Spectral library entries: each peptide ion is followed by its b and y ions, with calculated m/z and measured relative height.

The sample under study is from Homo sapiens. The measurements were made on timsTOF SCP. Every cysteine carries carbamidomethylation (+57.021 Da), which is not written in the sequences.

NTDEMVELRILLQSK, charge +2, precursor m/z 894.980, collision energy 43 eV
234.14 ... 100% <y2>
475.29 ... 96% <y4>
331.12 ... 92% <b3>
460.17 ... 83% <b4>
591.21 ... 75% <b5>
701.46 ... 75% <y6>
588.37 ... 69% <y5>
362.20 ... 59% <y3>
819.32 ... 58% <b7>
970.64 ... 34% <y8>
690.28 ... 13% <b6>

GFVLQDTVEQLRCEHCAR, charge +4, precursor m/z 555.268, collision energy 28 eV
679.81 ... 100% <y10(2+)>
660.34 ... 97% <b6>
838.41 ... 62% <b14(2+)>
406.19 ... 55% <y3>
551.26 ... 49% <y8(2+)>
779.86 ... 46% <y12(2+)>
615.28 ... 43% <y9(2+)>
837.38 ... 42% <y13(2+)>
729.34 ... 38% <y11(2+)>
761.38 ... 38% <b7>
246.16 ... 36% <y2>
494.71 ... 26% <y7(2+)>
901.41 ... 18% <y14(2+)>
304.17 ... 17% <b3>
672.29 ... 9% <y5>

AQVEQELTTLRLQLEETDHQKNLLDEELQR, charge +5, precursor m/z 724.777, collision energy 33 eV
395.19 ... 100% <y6(2+)>
303.18 ... 77% <y2>
1049.54 ... 72% <b18(2+)>
451.73 ... 71% <y7(2+)>
428.21 ... 67% <b4>
819.42 ... 67% <y13(2+)>
416.26 ... 63% <y3>
1015.54 ... 56% <y8>
545.30 ... 49% <y4>
789.37 ... 48% <y6>
902.46 ... 48% <y7>
934.46 ... 42% <y15(2+)>
761.90 ... 35% <y12(2+)>
299.17 ... 33% <b3>
798.40 ... 31% <b7>
1055.52 ... 19% <y17(2+)>
674.35 ... 11% <y5>
1257.68 ... 10% <y10>

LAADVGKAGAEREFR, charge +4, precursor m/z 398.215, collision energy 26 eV
610.33 ... 100% <y11(2+)>
532.29 ... 90% <y9(2+)>
432.72 ... 77% <y7(2+)>
560.80 ... 75% <y10(2+)>
935.47 ... 68% <y8>
468.24 ... 62% <y8(2+)>
667.84 ... 60% <y12(2+)>
322.19 ... 58% <y2>
226.12 ... 54% <y3(2+)>
570.31 ... 47% <b12(2+)>
807.41 ... 33% <y6>
607.33 ... 24% <y4>
527.28 ... 20% <b6>
736.37 ... 11% <y5>

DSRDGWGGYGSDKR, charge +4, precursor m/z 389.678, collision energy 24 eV
303.21 ... 100% <y2>
562.29 ... 98% <y5>
363.18 ... 81% <y6(2+)>
420.20 ... 48% <y8(2+)>
531.22 ... 41% <b5>
505.27 ... 26% <y4>
391.69 ... 25% <y7(2+)>
717.30 ... 22% <b6>
359.17 ... 21% <b3>
474.19 ... 18% <b4>
418.24 ... 17% <y3>
725.36 ... 12% <y6>
839.40 ... 11% <y8>

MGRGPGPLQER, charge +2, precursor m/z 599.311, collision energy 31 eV
556.27 ... 100% <b6>
432.22 ... 99% <y3>
796.43 ... 92% <y7>
345.17 ... 64% <b3>
402.19 ... 59% <b4>
699.38 ... 59% <y6>
304.16 ... 57% <y2>
894.46 ... 49% <b9>
499.24 ... 46% <b5>
853.45 ... 42% <y8>
653.32 ... 39% <b7>
1023.50 ... 35% <b10>
766.40 ... 28% <b8>